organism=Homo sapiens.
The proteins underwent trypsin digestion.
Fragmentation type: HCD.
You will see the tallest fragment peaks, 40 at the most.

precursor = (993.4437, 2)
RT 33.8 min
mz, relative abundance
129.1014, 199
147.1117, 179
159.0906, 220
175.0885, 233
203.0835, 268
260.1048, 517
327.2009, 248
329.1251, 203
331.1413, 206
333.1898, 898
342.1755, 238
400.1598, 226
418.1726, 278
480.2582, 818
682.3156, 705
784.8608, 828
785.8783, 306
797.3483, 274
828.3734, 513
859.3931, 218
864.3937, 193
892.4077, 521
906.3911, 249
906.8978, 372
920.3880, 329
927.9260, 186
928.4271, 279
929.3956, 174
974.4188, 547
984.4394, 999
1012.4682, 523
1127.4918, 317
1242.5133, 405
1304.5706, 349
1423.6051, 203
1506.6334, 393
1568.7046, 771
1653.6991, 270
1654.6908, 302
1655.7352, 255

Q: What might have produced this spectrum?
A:
- MAGASPTKDDSKDSDFWK, high

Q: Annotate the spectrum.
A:
- precursor-H2O^2+, 984.4394
- y2, 333.1898
- y13^2+, 784.8608
- y3, 480.2582
- y13, 1568.7046
- y5, 682.3156
- b10, 974.4188
- y8, 1012.4682
- y16^2+, 892.4077
- b3, 260.1048
- y14^2+, 828.3734
- y10, 1242.5133
- b15, 1506.6334
- b13, 1304.5706
- b17^2+, 920.3880
- y9, 1127.4918
- b16 M+1, 1654.6908
- y17^2+ M+1, 928.4271
- b5, 418.1726
- y6, 797.3483
- b16, 1653.6991
- b2, 203.0835
- y14, 1655.7352
- internal PTK, 327.2009
- a2, 175.0885
- b5-H2O, 400.1598
- imm(W), 159.0906
- b9, 859.3931
- b4, 331.1413
- y1-H2O, 129.1014
- y17^2+, 927.9260
- y1, 147.1117

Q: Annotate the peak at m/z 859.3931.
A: The ion observed at m/z 859.3931 is b9. It represents the first 9 residues (MAGASPTKD), charge 1+.